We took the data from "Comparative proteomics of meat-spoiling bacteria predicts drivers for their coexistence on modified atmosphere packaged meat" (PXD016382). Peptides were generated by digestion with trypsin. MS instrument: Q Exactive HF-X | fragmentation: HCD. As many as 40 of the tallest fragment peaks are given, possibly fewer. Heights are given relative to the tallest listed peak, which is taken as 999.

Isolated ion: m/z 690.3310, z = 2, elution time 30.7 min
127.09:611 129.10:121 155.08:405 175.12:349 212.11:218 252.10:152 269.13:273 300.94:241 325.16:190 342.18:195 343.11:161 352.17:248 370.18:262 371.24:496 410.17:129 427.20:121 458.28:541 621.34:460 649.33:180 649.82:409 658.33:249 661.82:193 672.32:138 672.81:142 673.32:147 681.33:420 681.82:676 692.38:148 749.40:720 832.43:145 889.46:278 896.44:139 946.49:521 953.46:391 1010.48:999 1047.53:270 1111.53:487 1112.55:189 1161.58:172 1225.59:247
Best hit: GPNTGGM(+15.99)GAYSPVR
Certainty: confident, 99%
Calculated monoisotopic mass: 1378.6299 Da
Mass error: +12.7 ppm
Matched intensity: 81%
Bonds covered: 12 of 13
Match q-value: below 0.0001
Observed mass: 1378.647 Da
Peak labels:
a2 127.09
b2 155.08
y1 175.12
PN internal 212.11
b3-17 252.10
b3 269.13
a4 342.18
b4-18 352.17
b4 370.18
y3 371.24
b5-17 410.17
b5 427.20
y4 458.28
y5 621.34
precursor-64^2 658.33
y13^2 661.82
precursor-18^2 681.33
precursor-17^2 681.82
y6 692.38
y7 749.40
y8 896.44
y10-64 946.49
y9 953.46
y10 1010.48
y11-64 1047.53
y11 1111.53
y12-64 1161.58
y12 1225.59